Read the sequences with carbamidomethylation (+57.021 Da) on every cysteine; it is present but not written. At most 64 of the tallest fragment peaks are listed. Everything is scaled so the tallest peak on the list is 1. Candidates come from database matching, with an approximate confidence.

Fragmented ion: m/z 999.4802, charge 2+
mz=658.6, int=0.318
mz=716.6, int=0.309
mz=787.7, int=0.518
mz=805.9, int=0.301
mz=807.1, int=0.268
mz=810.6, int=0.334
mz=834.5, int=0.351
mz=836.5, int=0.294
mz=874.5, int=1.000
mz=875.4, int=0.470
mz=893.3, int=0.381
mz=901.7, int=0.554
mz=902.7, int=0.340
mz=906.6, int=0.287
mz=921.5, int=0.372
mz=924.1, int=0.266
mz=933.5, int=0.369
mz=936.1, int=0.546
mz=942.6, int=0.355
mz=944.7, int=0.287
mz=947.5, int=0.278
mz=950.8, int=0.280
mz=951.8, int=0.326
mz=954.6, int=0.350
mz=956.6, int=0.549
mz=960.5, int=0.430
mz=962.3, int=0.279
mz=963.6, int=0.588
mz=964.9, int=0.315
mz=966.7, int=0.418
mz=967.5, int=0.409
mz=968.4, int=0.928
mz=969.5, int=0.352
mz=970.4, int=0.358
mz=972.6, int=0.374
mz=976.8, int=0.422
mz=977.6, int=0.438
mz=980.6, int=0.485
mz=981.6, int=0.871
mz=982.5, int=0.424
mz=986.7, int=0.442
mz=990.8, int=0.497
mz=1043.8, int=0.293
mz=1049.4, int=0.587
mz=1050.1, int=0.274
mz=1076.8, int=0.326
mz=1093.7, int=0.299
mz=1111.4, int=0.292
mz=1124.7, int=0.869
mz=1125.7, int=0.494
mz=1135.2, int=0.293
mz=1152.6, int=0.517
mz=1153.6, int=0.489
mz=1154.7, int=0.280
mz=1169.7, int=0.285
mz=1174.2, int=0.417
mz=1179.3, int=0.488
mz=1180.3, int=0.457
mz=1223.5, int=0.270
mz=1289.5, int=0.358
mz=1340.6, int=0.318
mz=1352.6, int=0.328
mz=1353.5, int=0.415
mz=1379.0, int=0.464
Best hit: AVSERDTDFMSLQEELK
Probability correct: 0.90
Alternative assignments: none in contention
Modifications: none; Molecular formula: C84H136N22O32S; Precursor error: +2.3 ppm; Matched intensity: 20%; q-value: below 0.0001; Precursor neutral mass: 1996.946 Da; Order not shown by the fragments: A1-D6, T7-D8, S11-L12, Q13-K17
Assigned peaks: 977.6 y8; 1124.7 y9; 1340.6 y11; 658.6 b6; 874.5 b8; 1152.6 b10; 1352.6 b12; 990.8 parent-H2O²⁺; 875.4 b8 M+1; 1125.7 y9 M+1

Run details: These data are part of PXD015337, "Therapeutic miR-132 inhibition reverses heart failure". Source species: Rattus norvegicus. Recorded for this sample: material: neonatal rat cardiomyocytes, membrane protein fraction. Enzyme used for proteolysis: trypsin. The peptides were measured on Orbitrap Fusion Lumos. Low-resolution MS/MS; allow 0.5 m/z on fragment masses.